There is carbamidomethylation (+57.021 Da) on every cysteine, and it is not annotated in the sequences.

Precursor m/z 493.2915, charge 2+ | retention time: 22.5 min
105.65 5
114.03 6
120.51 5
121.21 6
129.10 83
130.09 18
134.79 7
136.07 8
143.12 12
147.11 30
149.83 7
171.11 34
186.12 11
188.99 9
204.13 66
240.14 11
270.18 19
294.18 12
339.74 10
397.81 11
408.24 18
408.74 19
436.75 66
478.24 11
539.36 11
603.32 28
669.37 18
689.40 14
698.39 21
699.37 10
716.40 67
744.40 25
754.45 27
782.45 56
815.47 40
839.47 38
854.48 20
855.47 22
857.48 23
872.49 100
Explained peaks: y_1+ 147.11; y_2+ 204.13; y_5+ 603.32; y_6+ 716.40; y_7+ 815.47; y_7++ 408.24; y_8+ 872.49; y_8++ 436.75; b_2+ 171.11; b_3+ 270.18; b_5+ 539.36; b_7+ 782.45; b_8+ 839.47; y_1-H2O+ 129.10; y_1-NH3+ 130.09; y_2-H2O+ 186.12; y_6-H2O+ 698.39; y_8-H2O+ 854.48; y_8-NH3+ 855.47; a_2+ 143.12; a_7+ 754.45; y_7++ isotope 408.74
Possible identities:
#1 LGVLRNEGK - very high
PTMs: none
Formula: C42H76N14O13
Precursor error: -3.2 ppm
Intensity explained: 80%
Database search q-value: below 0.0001
Protein's organism: Flavobacterium johnsoniae
Order not fixed by the main ion series: N6-E7

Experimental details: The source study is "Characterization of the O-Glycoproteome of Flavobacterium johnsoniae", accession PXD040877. The specimen is from Flavobacterium johnsoniae UW101. Sample conditions: strain: UW101; extract: SDS-PAGE gel bands, trypsin digest. Digestion: trypsin. MS/MS acquired on Orbitrap Fusion Lumos.